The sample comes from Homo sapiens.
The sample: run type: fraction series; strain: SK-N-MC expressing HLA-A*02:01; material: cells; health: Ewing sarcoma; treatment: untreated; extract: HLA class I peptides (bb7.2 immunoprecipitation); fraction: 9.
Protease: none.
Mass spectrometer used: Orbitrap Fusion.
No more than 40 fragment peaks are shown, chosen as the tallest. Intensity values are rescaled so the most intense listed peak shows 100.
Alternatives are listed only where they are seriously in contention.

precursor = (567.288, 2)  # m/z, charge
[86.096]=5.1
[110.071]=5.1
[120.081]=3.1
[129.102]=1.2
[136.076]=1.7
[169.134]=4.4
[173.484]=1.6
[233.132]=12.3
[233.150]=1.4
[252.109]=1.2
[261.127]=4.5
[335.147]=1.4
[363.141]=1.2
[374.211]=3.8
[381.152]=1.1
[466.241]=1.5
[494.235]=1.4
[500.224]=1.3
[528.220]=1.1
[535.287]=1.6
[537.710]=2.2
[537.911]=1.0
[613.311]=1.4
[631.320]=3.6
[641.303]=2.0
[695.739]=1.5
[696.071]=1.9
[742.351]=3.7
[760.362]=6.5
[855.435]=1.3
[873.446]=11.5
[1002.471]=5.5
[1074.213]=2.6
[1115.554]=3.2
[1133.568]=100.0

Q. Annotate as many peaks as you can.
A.
86.096 → imm. L/I
110.071 → imm. H
120.081 → imm. F
233.132 → a2
233.150 → y2
252.109 → internal-GGH
261.127 → b2
374.211 → b3
381.152 → internal-EGGH
535.287 → precursor-CH4SO++
613.311 → y6-H2O
631.320 → y6
742.351 → y7-H2O
760.362 → y7
855.435 → y8-H2O
873.446 → y8
1002.471 → b9
1133.568 → precursor

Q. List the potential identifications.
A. M(ox)IIEGGHFTL
Estimated confidence: 0.99

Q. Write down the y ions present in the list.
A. y2, y6, y7 and y8.

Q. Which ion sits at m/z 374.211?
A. m/z 374.211 represents b3, namely the first 3 residues (MII), charge 1+.

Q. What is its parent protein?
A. Chromodomain-helicase-DNA-binding protein 1-like (CHD1L, Q86WJ1), residues 492 to 501.